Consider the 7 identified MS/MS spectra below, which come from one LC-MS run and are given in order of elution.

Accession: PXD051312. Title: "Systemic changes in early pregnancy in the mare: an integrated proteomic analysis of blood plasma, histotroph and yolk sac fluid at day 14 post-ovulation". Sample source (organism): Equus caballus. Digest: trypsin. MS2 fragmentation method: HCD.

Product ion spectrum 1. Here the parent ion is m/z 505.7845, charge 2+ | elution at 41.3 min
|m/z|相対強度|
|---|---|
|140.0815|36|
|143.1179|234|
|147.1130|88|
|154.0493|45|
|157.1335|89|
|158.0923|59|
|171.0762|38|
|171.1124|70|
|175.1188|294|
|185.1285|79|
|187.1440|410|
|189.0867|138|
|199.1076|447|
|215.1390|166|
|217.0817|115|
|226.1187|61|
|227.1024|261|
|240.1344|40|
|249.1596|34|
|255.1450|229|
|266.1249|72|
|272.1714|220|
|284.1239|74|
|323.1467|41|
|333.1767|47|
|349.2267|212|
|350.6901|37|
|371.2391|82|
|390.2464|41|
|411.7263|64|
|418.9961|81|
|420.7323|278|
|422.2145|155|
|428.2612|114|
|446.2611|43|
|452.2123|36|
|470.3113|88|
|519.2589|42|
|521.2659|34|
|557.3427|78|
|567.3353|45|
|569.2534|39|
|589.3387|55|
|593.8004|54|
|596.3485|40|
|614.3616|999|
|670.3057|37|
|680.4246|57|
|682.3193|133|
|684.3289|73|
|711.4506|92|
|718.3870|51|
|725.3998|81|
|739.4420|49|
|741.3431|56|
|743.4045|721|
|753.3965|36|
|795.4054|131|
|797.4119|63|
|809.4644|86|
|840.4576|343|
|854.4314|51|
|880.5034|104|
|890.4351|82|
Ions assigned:
175.1188 → y1 +R
272.1714 → y2 +P
371.2391 → y3 +V
470.3113 → y4 +V
557.3427 → y5 +S
614.3616 → y6 +G
743.4045 → y7 +E
840.4576 → y8 +P
420.7323 → y8++
171.1124 → b2 +AV
158.0923 → y1-NH3
255.1450 → y2-NH3
596.3485 → y6-H2O
725.3998 → y7-H2O
411.7263 → y8-H2O++
143.1179 → a2
199.1076 → int. PE-CO
227.1024 → int. PE
284.1239 → int. PEG
ID: AVPEGSVVPR (99%)
Calculated mass: 1009.5556 Da
Explained intensity: 57%
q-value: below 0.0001

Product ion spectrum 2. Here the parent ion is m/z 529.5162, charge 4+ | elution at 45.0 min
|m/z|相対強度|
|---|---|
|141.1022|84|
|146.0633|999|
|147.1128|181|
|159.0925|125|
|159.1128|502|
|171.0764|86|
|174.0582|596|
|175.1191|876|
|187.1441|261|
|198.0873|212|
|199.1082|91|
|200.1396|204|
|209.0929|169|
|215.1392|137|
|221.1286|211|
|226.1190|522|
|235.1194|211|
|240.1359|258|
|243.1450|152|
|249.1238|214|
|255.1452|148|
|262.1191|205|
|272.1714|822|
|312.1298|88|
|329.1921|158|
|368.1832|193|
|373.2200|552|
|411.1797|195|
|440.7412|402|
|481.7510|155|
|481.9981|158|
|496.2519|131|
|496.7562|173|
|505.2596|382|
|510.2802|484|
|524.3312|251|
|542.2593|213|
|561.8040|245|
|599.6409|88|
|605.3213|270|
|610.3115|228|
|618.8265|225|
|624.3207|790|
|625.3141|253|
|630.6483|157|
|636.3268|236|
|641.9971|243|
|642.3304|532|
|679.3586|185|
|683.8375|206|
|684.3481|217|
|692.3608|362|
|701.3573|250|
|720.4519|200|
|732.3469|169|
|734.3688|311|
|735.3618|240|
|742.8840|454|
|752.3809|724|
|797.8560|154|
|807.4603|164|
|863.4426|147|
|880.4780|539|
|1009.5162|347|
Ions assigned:
175.1191 → y1 +R
272.1714 → y2 +P
373.2200 → y3 +T
510.2802 → y4 +H
624.3207 → y5 +N
752.3809 → y6 +Q
880.4780 → y7 +K
440.7412 → y7++
1009.5162 → y8 +E
505.2596 → y8++
561.8040 → y9++ +L
618.8265 → y10++ +N
692.3608 → y11++ +F
742.8840 → y12++ +T
605.3213 → y15+++ +SNK
174.0582 → b1 +(ac)-M
255.1452 → y2-NH3
734.3688 → y6-H2O
368.1832 → y6-NH3++
863.4426 → y7-NH3
496.2519 → y8-H2O++
610.3115 → y10-NH3++
146.0633 → a1
199.1082 → int. TP
221.1286 → int. TF-CO
243.1450 → int. NK
249.1238 → int. TF
262.1191 → int. FN
ID: (ac)-MQSNKTFNLEKQNHTPR (99%)
Calculated mass: 2114.0327 Da
Explained intensity: 59%
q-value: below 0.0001
Protein match: Non-POU domain-containing octamer-binding protein (NONO, F6UBF6)
Protein positions: 1-17

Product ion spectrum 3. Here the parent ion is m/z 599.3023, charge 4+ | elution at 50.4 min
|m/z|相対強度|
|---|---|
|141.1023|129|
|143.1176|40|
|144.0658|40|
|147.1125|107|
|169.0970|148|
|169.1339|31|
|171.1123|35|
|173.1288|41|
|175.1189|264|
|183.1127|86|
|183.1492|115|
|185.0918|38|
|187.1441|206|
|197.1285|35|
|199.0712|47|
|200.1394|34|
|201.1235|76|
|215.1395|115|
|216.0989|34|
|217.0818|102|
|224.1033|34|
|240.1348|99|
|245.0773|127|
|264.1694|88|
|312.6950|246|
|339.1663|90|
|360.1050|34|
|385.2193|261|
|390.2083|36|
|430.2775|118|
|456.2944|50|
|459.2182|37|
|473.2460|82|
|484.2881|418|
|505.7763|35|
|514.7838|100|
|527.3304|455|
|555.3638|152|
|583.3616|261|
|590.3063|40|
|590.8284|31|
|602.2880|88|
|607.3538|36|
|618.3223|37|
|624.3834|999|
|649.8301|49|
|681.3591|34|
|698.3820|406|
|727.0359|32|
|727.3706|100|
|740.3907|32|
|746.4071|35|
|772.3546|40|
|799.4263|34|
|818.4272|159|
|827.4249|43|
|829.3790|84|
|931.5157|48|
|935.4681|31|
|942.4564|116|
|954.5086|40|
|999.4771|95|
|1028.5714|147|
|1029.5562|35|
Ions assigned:
175.1189 → y1 +R
430.2775 → y4 +ALA
527.3304 → y5 +P
264.1694 → y5++
624.3834 → y6 +P
312.6950 → y6++
954.5086 → y9 +SQD
385.2193 → b3 +RVE
484.2881 → b4 +V
583.3616 → b5 +V
698.3820 → b6 +D
827.4249 → b7 +E
942.4564 → b8 +D
999.4771 → b9 +G
607.3538 → y6-NH3
681.3591 → b6-NH3
456.2944 → a4
555.3638 → a5
799.4263 → a7
141.1023 → int. PA-CO
169.0970 → int. PA
185.0918 → int. PS
199.0712 → int. SE-H2O
216.0989 → int. SQ
217.0818 → int. SE
245.0773 → int. DE
360.1050 → int. DED
459.2182 → int. KSQD
ID: RVEVVDEDGPSEKSQDPPALAR (99%)
Calculated mass: 2393.1823 Da
Explained intensity: 66%
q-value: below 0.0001
Protein match: Zinc finger protein 185 with LIM domain (ZNF185, F6S193)
Protein positions: 210-231

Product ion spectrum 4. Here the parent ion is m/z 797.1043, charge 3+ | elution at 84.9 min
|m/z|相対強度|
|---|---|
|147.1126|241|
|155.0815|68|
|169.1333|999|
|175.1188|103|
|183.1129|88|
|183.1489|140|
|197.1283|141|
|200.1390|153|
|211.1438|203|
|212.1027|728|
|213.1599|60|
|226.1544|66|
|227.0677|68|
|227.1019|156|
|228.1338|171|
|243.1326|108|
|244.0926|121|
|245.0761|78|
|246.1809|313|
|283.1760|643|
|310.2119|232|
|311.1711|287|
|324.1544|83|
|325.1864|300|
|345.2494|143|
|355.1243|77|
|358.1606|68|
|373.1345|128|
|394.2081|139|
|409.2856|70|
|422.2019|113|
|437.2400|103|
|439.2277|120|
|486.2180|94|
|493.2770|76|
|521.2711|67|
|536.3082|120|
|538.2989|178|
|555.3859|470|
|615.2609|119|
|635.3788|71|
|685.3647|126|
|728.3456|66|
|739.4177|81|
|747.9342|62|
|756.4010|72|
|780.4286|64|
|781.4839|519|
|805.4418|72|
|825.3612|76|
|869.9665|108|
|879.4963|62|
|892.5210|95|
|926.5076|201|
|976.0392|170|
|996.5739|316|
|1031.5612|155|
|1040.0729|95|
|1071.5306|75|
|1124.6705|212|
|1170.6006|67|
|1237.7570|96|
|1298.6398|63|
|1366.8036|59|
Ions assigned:
147.1126 → y1 +K
246.1809 → y2 +V
345.2494 → y3 +V
555.3859 → y5 +PL
781.4839 → y7 +PE
996.5739 → y9 +SQ
1124.6705 → y10 +K
1237.7570 → y11 +L
1366.8036 → y12 +E
747.9342 → y13++ +Q
805.4418 → y14++ +D
869.9665 → y15++ +E
926.5076 → y16++ +L
976.0392 → y17++ +V
1040.0729 → y18++ +Q
212.1027 → b3 +GGP
311.1711 → b4 +V
439.2277 → b5 +Q
538.2989 → b6 +V
780.4286 → b8 +LE
892.5210 → y8-NH3
739.4177 → y13-NH3++
1031.5612 → y18-NH3++
422.2019 → b5-NH3
521.2711 → b6-NH3
283.1760 → a4
155.0815 → int. GP
169.1333 → int. PV-CO
183.1489 → int. PL-CO
197.1283 → int. PV
200.1390 → int. VQ-CO
211.1438 → int. PL
213.1599 → int. VL
227.0677 → int. ED-H2O
227.1019 → int. PE
228.1338 → int. VQ
243.1326 → int. LE
244.0926 → int. DQ
245.0761 → int. ED
310.2119 → int. PLV
324.1544 → int. PEP
325.1864 → int. PVQ
355.1243 → int. EDQ-H2O
358.1606 → int. LED
373.1345 → int. EDQ
437.2400 → int. PEPL
486.2180 → int. LEDQ
536.3082 → int. PEPLV
635.3788 → int. PEPLVV
ID: GGPVQVLEDQELKSQPEPLVVK (99%)
Calculated mass: 2388.2900 Da
Explained intensity: 88%
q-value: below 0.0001
Protein match: Methanethiol oxidase (SELENBP1, F7CI32)
Protein positions: 473-494

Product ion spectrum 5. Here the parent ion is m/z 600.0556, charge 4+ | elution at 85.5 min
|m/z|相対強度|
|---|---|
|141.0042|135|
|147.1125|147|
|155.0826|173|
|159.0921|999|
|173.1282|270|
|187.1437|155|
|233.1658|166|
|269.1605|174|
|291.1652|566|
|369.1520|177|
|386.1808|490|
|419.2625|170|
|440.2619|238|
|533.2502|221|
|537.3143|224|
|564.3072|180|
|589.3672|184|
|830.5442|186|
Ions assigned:
147.1125 → y1 +K
291.1652 → y3 +GS
419.2625 → y4 +K
589.3672 → y6 +AV
830.5442 → y8 +IK
386.1808 → b3 +QAW
533.2502 → b4 +F
369.1520 → b3-NH3
159.0921 → immonium W
ID: QAWFIENEEQEYIKAVKGSK (90%)
Calculated mass: 2396.2012 Da
Explained intensity: 65%
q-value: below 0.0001
Protein match: Annexin A1 (ANXA1, Q8HZM6)
Protein positions: 10-29

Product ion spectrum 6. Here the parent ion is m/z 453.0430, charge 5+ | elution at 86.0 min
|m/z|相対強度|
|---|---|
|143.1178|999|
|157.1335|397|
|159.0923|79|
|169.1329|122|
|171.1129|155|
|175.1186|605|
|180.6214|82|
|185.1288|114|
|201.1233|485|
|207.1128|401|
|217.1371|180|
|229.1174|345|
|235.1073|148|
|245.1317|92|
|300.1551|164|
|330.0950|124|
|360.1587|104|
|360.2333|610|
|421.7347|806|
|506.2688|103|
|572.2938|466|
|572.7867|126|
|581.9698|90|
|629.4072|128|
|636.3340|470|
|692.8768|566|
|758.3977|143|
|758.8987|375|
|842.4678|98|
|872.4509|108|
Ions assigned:
175.1186 → y1 +R
360.2333 → y3 +GK
180.6214 → y3++
159.0923 → y4+++ +D
421.7347 → y7++ +NRP
636.3340 → y10++ +KWD
692.8768 → y11++ +L
758.3977 → y12++ +M
872.4509 → y14++ +DL
581.9698 → y14+++
171.1129 → b2 +AV
143.1178 → a2
157.1335 → int. AI-CO
185.1288 → int. AI
201.1233 → int. ID-CO
207.1128 → int. YA-CO
217.1371 → int. LM-CO
229.1174 → int. ID
235.1073 → int. YA
245.1317 → int. LM
300.1551 → int. AID
360.1587 → int. DLM
ID: AVYAIDLMLKWDNRPDGKR (99%)
Calculated mass: 2260.1787 Da
Explained intensity: 82%
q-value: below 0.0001
Protein match: Tubulin tyrosine ligase like 12 (TTLL12, F6WRP1)
Protein positions: 593-611

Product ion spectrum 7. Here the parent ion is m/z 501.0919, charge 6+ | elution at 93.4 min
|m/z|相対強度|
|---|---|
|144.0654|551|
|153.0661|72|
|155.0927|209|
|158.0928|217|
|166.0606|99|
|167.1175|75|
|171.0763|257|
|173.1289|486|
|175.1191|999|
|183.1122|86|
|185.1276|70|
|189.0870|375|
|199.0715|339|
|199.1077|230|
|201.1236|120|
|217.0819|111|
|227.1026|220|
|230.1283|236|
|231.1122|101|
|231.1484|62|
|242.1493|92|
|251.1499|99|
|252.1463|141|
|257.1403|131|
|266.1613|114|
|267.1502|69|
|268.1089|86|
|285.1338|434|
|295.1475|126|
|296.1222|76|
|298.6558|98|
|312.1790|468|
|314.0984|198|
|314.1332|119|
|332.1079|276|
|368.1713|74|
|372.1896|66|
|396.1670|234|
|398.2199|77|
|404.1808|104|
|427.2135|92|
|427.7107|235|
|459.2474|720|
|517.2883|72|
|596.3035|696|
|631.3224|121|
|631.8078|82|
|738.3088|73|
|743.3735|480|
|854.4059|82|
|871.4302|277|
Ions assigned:
175.1191 → y1 +R
312.1790 → y2 +H
459.2474 → y3 +F
230.1283 → y3++
596.3035 → y4 +H
298.6558 → y4++
743.3735 → y5 +F
372.1896 → y5++
871.4302 → y6 +Q
217.0819 → b2 +DT
332.1079 → b3 +D
296.1222 → b5++ +MK
738.3088 → b6 +F
158.0928 → y1-NH3
295.1475 → y2-NH3
854.4059 → y6-NH3
427.7107 → y6-NH3++
199.0715 → b2-H2O
314.0984 → b3-H2O
189.0870 → a2
173.1289 → int. VT-CO
183.1122 → int. VT-H2O
199.1077 → int. TP
201.1236 → int. VT
227.1026 → int. PE
242.1493 → int. IQ
251.1499 → int. IH
257.1403 → int. FH-CO
266.1613 → int. HK
285.1338 → int. FH
314.1332 → int. PES
398.2199 → int. FIH
ID: DTDMKFFIHKIQVTPESLQFHFHR (90%)
Calculated mass: 3000.5069 Da
Explained intensity: 76%
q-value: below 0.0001